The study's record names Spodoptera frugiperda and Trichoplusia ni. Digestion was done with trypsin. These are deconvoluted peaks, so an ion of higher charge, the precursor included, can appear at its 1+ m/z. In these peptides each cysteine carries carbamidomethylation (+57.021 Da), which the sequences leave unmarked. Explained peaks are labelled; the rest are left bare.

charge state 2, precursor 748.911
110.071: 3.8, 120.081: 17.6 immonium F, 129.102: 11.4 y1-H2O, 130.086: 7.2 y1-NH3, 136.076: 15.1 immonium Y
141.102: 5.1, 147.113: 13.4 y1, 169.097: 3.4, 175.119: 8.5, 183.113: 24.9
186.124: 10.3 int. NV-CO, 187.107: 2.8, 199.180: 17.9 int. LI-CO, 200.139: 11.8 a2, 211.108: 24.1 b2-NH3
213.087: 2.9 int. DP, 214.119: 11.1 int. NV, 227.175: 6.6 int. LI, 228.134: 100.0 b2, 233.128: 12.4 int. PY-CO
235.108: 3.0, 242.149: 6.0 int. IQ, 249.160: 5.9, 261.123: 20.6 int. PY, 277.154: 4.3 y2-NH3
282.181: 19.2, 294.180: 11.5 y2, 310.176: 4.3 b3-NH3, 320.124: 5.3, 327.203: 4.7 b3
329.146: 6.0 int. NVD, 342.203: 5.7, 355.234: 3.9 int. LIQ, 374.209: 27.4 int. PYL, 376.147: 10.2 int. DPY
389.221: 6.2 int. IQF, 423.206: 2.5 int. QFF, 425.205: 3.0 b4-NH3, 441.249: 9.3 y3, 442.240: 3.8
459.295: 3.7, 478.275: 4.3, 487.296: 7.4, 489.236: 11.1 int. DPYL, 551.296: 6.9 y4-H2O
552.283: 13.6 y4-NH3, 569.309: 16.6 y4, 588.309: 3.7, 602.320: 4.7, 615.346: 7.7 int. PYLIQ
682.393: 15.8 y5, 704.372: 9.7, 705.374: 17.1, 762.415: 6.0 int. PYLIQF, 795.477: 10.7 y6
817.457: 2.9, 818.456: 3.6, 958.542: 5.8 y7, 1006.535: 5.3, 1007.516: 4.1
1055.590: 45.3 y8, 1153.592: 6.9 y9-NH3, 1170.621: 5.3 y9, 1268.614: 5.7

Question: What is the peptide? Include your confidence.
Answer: LNVDPYLIQFFK (99%)

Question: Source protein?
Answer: Ubiquitin carboxyl-terminal hydrolase 7 (LOC126912510, A0A9R0F3U9, Spodoptera frugiperda), residues 888 to 899; the same sequence is also encoded elsewhere (other genes: 1).